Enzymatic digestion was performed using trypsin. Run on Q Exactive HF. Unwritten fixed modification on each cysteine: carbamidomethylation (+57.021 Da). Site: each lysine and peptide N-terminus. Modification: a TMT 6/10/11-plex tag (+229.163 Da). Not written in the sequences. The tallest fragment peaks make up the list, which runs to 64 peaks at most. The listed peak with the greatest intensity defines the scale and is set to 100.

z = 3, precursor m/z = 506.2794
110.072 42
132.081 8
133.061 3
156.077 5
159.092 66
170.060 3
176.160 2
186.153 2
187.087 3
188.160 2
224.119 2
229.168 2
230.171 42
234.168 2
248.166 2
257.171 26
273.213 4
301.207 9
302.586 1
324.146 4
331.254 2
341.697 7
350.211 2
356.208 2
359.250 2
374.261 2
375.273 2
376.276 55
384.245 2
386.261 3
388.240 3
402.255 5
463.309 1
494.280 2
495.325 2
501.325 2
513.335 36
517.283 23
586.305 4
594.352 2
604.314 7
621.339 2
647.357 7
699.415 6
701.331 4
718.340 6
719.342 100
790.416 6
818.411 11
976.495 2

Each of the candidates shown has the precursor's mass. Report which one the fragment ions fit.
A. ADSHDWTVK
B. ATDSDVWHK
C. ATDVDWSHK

Candidate B.

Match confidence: confident, 99%
Peaks accounted for: 110.072 immonium H; 159.092 immonium W; 230.171 cleaved tag; 257.171 y2^2; 273.213 a1; 301.207 b1; 324.146 internal-WH; 341.697 y3-17^2; 350.211 y3^2; 359.250 y1-17; 374.261 a2; 376.276 y1; 384.245 b2-18; 402.255 b2; 495.325 y2-18; 513.335 y2; 517.283 b3; 586.305 b4-18; 604.314 b4; 699.415 y3; 701.331 b5-18; 719.342 b5; 790.416 a6; 818.411 b6